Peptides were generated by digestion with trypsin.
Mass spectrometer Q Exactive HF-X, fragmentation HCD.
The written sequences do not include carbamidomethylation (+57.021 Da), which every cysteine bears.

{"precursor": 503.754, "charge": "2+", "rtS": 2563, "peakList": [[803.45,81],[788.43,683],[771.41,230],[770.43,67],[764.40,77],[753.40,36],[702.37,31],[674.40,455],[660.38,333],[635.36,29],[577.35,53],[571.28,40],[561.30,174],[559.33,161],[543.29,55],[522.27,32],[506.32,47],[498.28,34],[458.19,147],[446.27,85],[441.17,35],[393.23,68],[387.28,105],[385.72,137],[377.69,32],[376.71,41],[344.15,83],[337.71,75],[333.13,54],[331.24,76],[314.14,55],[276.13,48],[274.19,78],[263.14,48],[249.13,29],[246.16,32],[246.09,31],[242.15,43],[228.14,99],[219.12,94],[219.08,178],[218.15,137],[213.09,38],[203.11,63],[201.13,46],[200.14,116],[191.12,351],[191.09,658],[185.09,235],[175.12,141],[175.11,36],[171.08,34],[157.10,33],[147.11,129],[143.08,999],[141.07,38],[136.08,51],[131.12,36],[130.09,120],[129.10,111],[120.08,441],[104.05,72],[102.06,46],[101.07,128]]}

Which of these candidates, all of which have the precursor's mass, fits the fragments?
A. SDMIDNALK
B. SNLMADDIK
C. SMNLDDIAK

C fits best.

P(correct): 0.99
Annotation:
- 147.11: y1
- 218.15: y2
- 331.24: y3
- 446.27: y4
- 561.30: y5
- 788.43: y7
- 219.08: b2
- 333.13: b3
- 129.10: y1-H2O
- 130.09: y1-NH3
- 200.14: y2-H2O
- 201.13: y2-NH3
- 543.29: y5-H2O
- 771.41: y7-NH3
- 191.09: a2
- 344.15: int(LDD)
- 458.19: int(NLDD)
- 104.05: immonium M